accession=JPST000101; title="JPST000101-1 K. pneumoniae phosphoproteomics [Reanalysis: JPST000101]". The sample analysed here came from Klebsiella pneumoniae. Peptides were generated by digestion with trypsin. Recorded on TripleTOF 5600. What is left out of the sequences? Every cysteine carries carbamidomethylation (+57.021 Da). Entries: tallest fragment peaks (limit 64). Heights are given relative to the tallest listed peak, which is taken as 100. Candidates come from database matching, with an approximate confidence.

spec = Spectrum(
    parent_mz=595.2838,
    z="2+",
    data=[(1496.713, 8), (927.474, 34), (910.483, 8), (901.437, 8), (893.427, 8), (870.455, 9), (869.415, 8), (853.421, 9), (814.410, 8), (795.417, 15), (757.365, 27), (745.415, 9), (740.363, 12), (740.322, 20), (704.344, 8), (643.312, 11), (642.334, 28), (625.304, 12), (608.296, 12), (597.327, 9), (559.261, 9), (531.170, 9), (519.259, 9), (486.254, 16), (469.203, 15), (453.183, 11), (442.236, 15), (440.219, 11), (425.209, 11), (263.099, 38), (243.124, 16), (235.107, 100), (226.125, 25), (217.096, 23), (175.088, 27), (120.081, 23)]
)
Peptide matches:
#1 DFGIDRPQQN (prob. 99%)
Mods: none; Chemical formula: C50H76N16O18; Intensity explained: 49%; Cleavages seen: 5 of 9; From protein: 3-hydroxy-5-phosphonooxypentane-2,4-dione thiolase (lsrF, A6TEB4); Position in protein: 12-21; Species: Klebsiella pneumoniae; Stretches of unproven order: D1-F2, P7-N10
Ions assigned: 235.107 -> a2, 263.099 -> b2, 927.474 -> y8, 642.334 -> y5, 757.365 -> y6, 120.081 -> imm(F), 469.203 -> y4-NH3, 625.304 -> y5-NH3, 853.421 -> y7-NH3, 870.455 -> y7, 704.344 -> b6